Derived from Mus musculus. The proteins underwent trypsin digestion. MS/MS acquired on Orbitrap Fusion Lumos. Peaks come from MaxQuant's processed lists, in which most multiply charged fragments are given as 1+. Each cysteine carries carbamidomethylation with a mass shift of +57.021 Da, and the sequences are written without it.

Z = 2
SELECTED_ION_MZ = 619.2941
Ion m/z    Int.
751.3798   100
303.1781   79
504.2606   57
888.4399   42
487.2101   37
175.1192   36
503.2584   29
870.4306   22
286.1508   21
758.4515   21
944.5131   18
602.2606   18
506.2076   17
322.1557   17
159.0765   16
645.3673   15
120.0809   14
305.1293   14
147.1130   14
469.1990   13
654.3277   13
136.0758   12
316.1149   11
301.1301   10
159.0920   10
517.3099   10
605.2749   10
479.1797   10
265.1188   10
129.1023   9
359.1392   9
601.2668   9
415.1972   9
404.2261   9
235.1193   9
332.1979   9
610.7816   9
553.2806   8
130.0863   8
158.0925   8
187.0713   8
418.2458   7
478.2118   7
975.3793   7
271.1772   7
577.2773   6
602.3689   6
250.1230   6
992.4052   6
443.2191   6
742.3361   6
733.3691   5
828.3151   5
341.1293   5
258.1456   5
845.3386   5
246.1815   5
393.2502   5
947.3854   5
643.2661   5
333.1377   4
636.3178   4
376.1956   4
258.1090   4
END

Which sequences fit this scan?
1) WYHPTCFVK, 0.99

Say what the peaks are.
120.0809 (imm(F)), 129.1023 (y1-H2O), 130.0863 (y1-NH3), 136.0758 (imm(Y)), 147.1130 (y1), 159.0920 (imm(W)), 246.1815 (y2), 322.1557 (a2), 341.1293 (PTC-H2O internal), 359.1392 (PTC internal), 376.1956 (y6++), 393.2502 (y3), 469.1990 (b3-H2O), 487.2101 (b3), 506.2076 (PTCF internal), 553.2806 (y4), 605.2749 (PTCFV internal), 610.7816 (p-NH3++), 636.3178 (y5-H2O), 654.3277 (y5), 733.3691 (y6-H2O), 751.3798 (y6), 845.3386 (b6), 870.4306 (y7-H2O), 888.4399 (y7), 992.4052 (b7)

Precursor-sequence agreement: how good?
That is an error of -1.1 ppm, since the calculated m/z is 619.2948.

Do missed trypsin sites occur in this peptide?
Count: 0.

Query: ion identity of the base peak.
Ion: y6. m/z: 751.3798. Corresponds to the last 6 residues (PTCFVK), charge 1+.

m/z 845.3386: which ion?
You are looking at b6 at m/z 845.3386, which corresponds to the first 6 residues (WYHPTC), charge 1+.